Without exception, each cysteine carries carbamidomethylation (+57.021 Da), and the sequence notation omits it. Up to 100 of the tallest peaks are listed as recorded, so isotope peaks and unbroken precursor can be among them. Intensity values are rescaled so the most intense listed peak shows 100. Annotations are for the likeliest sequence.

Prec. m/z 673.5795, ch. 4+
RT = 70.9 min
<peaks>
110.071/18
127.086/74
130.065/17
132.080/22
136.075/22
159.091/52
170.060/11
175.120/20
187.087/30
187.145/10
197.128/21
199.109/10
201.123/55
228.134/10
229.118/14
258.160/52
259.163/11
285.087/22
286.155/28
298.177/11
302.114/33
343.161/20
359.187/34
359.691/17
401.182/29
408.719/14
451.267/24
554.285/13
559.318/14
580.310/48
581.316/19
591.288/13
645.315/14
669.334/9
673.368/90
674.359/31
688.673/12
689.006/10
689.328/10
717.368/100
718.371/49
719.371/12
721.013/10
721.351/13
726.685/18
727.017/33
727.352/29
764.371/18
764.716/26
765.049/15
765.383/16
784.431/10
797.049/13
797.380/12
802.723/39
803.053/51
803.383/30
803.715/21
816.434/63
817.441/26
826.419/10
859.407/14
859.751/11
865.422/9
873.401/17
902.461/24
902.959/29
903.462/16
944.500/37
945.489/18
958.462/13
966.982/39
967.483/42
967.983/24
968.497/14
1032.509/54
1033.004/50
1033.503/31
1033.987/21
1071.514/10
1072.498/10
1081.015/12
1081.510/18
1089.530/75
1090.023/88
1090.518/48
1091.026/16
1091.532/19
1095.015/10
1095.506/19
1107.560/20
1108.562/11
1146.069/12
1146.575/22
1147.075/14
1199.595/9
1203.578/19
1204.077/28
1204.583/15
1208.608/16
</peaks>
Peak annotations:
* 175.120 = y1+ +R
* 451.267 = y3+ +YL
* 580.310 = y4+ +E
* 717.368 = y5+ +H
* 359.187 = y5++
* 816.434 = y6+ +V
* 408.719 = y6++
* 944.500 = y7+ +Q
* 1107.560 = y8+ +Y
* 554.285 = y8++
* 1208.608 = y9+ +T
* 669.334 = y10++ +E
* 902.461 = y14++
* 966.982 = y15++ +E
* 1032.509 = y16++ +M
* 688.673 = y16+++
* 1089.530 = y17++ +N
* 726.685 = y17+++
* 1146.069 = y18++ +L
* 764.371 = y18+++
* 1203.578 = y19++ +D
* 802.723 = y19+++
* 286.155 = b2+ +VW
* 401.182 = b3+ +D
* 958.462 = y15-NH3++
* 1081.015 = y17-NH3++
* 258.160 = a2+
* 197.128 = internal PV
* 201.123 = internal DL-CO
* 228.134 = internal LN
* 229.118 = internal DL
* 302.114 = internal WD
* 343.161 = internal DLN
* 110.071 = imm. H
* 136.075 = imm. Y
* 159.091 = imm. W
* 259.163 = a2+ 13C
* 359.691 = y5++ 13C
* 581.316 = y4+ 13C
* 689.006 = y16+++ 13C
* 718.371 = y5+ 13C
* 719.371 = y5+ 13C2
* 727.017 = y17+++ 13C
* 727.352 = y17+++ 13C2
* 803.053 = y19+++ 13C
* 803.383 = y19+++ 13C2
* 803.715 = y19+++ 13C3
* 817.441 = y6+ 13C
* 902.959 = y14++ 13C
* 903.462 = y14++ 13C2
* 967.483 = y15++ 13C
* 967.983 = y15++ 13C2
* 1033.004 = y16++ 13C
* 1033.503 = y16++ 13C2
* 1081.510 = y17-NH3++ 13C
* 1090.023 = y17++ 13C
* 1090.518 = y17++ 13C2
* 1091.026 = y17++ 13C3
* 1108.562 = y8+ 13C
* 1146.575 = y18++ 13C
* 1147.075 = y18++ 13C2
* 1204.077 = y19++ 13C
* 1204.583 = y19++ 13C2
Rank 1: VWDLNMENRPVETYQVHEYLR - confident
PTMs: none
Chemical formula: C120H179N33O36S
Calculated mass: 2690.2911 Da
Share of listed intensity explained: 73%
Cleavages seen: 15 of 20
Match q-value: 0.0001
Order not shown by the fragments: V1-W2, N8-V11, Y19-L20

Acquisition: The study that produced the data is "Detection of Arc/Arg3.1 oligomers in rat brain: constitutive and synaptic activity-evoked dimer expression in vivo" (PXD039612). The origin of the sample is Rattus norvegicus. DSG-crosslinked tissue lysates immunoprecipitated (anti-Arc antibody or nanobody), SDS-PAGE, Coomassie-stained bands excised, in-gel trypsin digest; nanoLC C18 with Exploris 480, FAIMS (CV -45/-65 V), DDA. Enzyme: trypsin. The mass spectrometer used was Orbitrap Exploris 480, with HCD as the fragmentation method.